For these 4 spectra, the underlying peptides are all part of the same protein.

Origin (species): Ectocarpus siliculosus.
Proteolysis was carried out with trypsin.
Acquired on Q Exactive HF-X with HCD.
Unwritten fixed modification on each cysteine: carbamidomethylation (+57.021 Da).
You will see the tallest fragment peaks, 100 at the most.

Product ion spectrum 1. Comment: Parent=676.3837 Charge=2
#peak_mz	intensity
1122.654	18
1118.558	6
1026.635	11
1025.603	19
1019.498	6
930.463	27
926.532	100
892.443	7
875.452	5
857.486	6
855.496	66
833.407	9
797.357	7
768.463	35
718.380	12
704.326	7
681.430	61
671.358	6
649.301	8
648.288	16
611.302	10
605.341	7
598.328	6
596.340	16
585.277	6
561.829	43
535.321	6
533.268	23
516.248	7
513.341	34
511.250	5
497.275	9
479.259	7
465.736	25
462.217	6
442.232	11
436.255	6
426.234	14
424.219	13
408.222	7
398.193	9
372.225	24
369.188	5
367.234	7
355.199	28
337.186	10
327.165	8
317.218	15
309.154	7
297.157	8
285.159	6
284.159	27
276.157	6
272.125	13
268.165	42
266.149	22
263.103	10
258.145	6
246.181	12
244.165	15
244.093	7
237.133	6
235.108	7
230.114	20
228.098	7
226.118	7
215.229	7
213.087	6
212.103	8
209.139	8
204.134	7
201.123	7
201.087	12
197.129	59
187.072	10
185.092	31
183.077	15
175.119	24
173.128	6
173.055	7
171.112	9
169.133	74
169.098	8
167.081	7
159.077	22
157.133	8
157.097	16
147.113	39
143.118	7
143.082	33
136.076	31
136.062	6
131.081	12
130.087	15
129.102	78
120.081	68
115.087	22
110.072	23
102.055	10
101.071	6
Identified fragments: y1 +K at 147.11; y2 +V at 246.18; y3 +A at 317.22; y5 +PV at 513.34; y7 +PA at 681.43; y8 +S at 768.46; y9 +S at 855.50; y10 +A at 926.53; y11 +V at 1025.60; y12 +P at 1122.65; y12++ at 561.83; y13++ +S at 605.34; b2 +AA at 143.08; b3 +S at 230.11; b4 +P at 327.17; b5 +V at 426.23; b6 +A at 497.28; y1-H2O at 129.10; y1-NH3 at 130.09; y13-H2O++ at 596.34; b3-H2O at 212.10; b4-H2O at 309.15; b5-H2O at 408.22; b6-H2O at 479.26; a2 at 115.09; VAS internal at 258.15; PAP internal at 266.15; PVA internal at 268.17; SSP internal at 272.13; SPV internal at 284.16; ASPV internal at 355.20; PVAV internal at 367.23; PAPVA internal at 436.26; PVASS internal at 442.23; PAPVAV internal at 535.32
First choice: AASPVASSPAPVAVK
Certainty: 99%

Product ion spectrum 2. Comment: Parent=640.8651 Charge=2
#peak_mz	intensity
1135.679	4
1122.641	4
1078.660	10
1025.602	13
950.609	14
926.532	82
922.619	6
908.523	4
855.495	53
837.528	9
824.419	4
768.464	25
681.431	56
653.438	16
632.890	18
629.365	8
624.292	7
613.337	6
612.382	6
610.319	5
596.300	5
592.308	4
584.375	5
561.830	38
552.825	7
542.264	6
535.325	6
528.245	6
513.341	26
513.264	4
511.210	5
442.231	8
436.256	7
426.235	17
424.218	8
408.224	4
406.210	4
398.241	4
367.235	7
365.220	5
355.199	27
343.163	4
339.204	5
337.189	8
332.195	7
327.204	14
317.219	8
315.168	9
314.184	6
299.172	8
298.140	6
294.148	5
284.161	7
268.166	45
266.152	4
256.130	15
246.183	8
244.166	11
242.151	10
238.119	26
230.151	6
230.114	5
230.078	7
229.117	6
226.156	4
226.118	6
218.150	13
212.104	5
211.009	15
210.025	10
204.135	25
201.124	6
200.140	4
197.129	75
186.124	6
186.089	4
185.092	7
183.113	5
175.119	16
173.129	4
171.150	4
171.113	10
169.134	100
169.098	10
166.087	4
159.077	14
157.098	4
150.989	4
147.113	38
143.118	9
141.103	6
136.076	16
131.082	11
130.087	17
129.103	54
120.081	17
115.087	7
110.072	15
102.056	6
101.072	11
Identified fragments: y1 +K at 147.11; y2 +V at 246.18; y3 +A at 317.22; y5 +PV at 513.34; y6 +A at 584.38; y7 +P at 681.43; y8 +S at 768.46; y9 +S at 855.50; y10 +A at 926.53; y11 +V at 1025.60; y12++ +P at 561.83; b2 +AS at 159.08; b3 +P at 256.13; b4 +V at 355.20; b5 +A at 426.24; b6 +S at 513.26; y1-H2O at 129.10; y1-NH3 at 130.09; y10-H2O at 908.52; y12-H2O++ at 552.83; b3-H2O at 238.12; b4-H2O at 337.19; b5-H2O at 408.22; a2 at 131.08; a4 at 327.20; a5 at 398.24; PAP internal at 266.15; PVA internal at 268.17; SPV internal at 284.16; APVA internal at 339.20; ASSP internal at 343.16; PAPV internal at 365.22; PVAV internal at 367.24; PAPVA internal at 436.26; PVASS internal at 442.23; PAPVAV internal at 535.33
First choice: ASPVASSPAPVAVK
Certainty: 99%

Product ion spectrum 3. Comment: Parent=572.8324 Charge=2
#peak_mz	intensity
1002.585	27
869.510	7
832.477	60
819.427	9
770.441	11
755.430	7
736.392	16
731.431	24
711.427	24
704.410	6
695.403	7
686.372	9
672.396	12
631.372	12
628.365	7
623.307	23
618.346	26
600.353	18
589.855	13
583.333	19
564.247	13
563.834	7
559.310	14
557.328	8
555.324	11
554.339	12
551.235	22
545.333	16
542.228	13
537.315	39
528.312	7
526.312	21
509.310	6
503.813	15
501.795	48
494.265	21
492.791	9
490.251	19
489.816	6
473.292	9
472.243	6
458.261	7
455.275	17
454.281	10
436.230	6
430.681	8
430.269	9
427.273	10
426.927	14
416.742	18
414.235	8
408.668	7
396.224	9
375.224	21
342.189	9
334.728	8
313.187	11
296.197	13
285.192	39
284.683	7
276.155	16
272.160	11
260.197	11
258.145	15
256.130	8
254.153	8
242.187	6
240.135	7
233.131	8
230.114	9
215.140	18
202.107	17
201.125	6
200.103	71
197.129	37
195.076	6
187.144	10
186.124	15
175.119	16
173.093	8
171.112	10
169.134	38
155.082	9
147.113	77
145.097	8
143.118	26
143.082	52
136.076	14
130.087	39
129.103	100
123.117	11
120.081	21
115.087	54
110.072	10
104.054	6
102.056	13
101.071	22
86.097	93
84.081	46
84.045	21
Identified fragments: y1 +K at 147.11; y2 +E at 276.16; y3 +V at 375.22; y4 +D at 490.25; y5 +K at 618.35; y6 +L at 731.43; y7 +T at 832.48; y7++ at 416.74; y9 +GL at 1002.59; y9++ at 501.80; y10++ +A at 537.32; b2 +AA at 143.08; b3 +G at 200.10; b4 +L at 313.19; b5 +T at 414.24; b8 +LKD at 770.44; b9 +V at 869.51; y1-H2O at 129.10; y1-NH3 at 130.09; y2-H2O at 258.15; y4-H2O at 472.24; y9-H2O++ at 492.79; y10-H2O++ at 528.31; b5-H2O at 396.22; b6-H2O at 509.31; a2 at 115.09; a4 at 285.19; GL-CO internal at 143.12; GL internal at 171.11; LT-CO internal at 187.14; LT-H2O internal at 197.13; LT internal at 215.14; LK internal at 242.19; GLT-H2O internal at 254.15; GLT internal at 272.16; TLKD internal at 458.26; immonium E-H2O at 84.05; immonium K-NH3 at 84.08; immonium L/I at 86.10; immonium E at 102.06
First choice: AAGLTLKDVEK
Certainty: 99%

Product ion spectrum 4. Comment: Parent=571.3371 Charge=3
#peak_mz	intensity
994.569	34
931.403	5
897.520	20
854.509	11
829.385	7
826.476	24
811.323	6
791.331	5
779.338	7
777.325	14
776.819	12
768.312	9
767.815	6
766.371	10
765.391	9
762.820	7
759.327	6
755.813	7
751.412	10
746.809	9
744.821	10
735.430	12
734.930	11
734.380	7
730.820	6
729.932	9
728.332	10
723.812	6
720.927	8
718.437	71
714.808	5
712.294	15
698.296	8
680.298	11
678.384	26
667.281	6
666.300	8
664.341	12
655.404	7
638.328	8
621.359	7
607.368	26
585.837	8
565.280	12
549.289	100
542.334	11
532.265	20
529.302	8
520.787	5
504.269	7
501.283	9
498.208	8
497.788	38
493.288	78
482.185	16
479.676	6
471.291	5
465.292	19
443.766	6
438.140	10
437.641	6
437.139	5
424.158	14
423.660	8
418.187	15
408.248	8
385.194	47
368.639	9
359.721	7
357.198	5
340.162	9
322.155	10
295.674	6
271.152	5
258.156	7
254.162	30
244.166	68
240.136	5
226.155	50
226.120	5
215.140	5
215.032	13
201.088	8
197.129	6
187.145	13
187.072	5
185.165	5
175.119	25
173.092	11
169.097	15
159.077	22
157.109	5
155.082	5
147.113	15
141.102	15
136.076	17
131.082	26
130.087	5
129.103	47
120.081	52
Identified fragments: y1 +K at 147.11; y2 +P at 244.17; y4 +NL at 471.29; y5 +A at 542.33; y8 +GNI at 826.48; y9 +A at 897.52; y10 +P at 994.57; y10++ at 497.79; y15++ at 729.93; b2 +PR at 254.16; b5 +PAA at 493.29; b6++ +P at 295.67; b7 +K at 718.44; b7++ at 359.72; b8++ +P at 408.25; b9++ +A at 443.77; b11++ +GN at 529.30; b12++ +I at 585.84; b13++ +A at 621.36; b14++ +N at 678.38; b15++ +L at 734.93; y1-H2O at 129.10; y1-NH3 at 130.09; y2-H2O at 226.16; b11-NH3++ at 520.79; a5 at 465.29; PAG internal at 226.12; PAA internal at 240.14; PAGN internal at 340.16; b15++ iso1 at 735.43
First choice: PRPAAPKPAGNIANLPK
Certainty: 99%

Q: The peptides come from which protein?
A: Uncharacterized protein (Esi_0042_0127, D7G0T4).

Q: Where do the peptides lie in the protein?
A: AAGLTLKDVEK (75-85), AASPVASSPAPVAVK (208-222), ASPVASSPAPVAVK (209-222), PRPAAPKPAGNIANLPK (268-284).

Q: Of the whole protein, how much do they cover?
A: 43 of 286 residues, which is 15%.